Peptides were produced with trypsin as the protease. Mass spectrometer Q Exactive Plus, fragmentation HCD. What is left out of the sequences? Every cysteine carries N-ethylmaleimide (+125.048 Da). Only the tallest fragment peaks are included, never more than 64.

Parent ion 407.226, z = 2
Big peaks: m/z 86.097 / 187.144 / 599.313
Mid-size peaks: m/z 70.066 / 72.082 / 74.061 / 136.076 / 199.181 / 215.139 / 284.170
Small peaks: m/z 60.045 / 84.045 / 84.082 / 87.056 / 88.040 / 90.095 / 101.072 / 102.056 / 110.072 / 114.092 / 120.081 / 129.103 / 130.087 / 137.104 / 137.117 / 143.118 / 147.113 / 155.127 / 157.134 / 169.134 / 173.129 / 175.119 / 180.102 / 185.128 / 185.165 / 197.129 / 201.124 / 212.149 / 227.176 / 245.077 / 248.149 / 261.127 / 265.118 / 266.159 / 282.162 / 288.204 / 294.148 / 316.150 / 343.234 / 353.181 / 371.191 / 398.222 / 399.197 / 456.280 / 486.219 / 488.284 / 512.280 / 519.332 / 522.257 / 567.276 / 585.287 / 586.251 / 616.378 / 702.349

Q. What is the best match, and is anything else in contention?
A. TLSIDEK(+8), probability 99%

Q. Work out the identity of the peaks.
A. 187.144 -> a2 | 86.097 -> imm L/I | 599.313 -> y5 | 215.139 -> b2 | 74.061 -> a1 | 284.170 -> y2 | 137.117 -> y1-H2O | 266.159 -> y2-H2O | 399.197 -> y3 | 155.127 -> y1 | 197.129 -> b2-H2O | 201.124 -> internal-LS | 84.045 -> imm E-H2O | 173.129 -> internal-LS-CO | 88.040 -> imm D | 102.056 -> imm E | 316.150 -> internal-SID | 398.222 -> precursor-H2O++ | 512.280 -> y4 | 245.077 -> internal-DE | 60.045 -> imm S

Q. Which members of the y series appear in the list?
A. y1, y2, y3, y4 and y5.

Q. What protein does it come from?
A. HDC19372 (HDC19372, Q6II96), residues 10 to 16 (other genes whose proteins hold it: 1).